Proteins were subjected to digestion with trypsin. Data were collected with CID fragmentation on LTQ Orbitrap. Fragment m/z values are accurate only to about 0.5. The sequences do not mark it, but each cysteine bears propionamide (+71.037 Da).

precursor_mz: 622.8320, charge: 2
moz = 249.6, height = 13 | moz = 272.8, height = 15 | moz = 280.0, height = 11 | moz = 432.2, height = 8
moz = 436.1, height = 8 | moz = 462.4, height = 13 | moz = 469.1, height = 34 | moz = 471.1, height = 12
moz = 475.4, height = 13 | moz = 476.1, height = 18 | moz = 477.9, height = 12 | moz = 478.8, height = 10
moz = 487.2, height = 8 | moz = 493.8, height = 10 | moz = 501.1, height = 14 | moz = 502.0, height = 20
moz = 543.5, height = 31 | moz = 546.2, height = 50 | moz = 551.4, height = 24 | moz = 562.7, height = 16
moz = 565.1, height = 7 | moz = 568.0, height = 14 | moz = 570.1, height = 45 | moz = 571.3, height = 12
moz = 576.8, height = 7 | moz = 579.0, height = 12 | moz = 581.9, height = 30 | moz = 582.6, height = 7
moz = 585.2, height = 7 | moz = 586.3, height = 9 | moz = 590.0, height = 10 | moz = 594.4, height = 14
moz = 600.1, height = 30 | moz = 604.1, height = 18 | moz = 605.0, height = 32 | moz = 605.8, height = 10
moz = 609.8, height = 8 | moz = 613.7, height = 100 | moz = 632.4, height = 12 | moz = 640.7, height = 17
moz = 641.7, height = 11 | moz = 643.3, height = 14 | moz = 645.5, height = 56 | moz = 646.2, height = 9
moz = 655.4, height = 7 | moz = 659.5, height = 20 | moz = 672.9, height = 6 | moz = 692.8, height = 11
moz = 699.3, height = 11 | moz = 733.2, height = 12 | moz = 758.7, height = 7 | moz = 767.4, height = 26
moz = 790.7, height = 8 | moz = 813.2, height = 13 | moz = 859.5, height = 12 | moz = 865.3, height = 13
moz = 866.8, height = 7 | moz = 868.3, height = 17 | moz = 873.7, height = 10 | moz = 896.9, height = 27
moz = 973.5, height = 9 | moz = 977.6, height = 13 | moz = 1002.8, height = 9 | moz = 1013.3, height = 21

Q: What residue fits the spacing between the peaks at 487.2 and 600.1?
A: For a gap of 112.9, the match is leucine or isoleucine (L/I), with residue mass 113.1.

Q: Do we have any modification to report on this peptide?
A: No modifications to list.

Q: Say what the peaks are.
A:
546.2	y5
645.5	y6 +V
272.8	b3 +SGQ
487.2	b5 +LT
600.1	b6 +I
699.3	b7 +V
1013.3	b10 +DAQ
469.1	b5-H2O
868.3	b9-NH3
613.7	prec-H2O^2+

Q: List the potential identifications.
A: SGQLTIVDAQGR, 99%

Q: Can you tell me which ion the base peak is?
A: The peak at m/z 613.7 is prec-H2O^2+: the whole peptide after loss of water.

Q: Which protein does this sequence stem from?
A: DNA-directed RNA polymerase subunit beta' (rpoC, A0ABQ0E626), residues 976 to 987.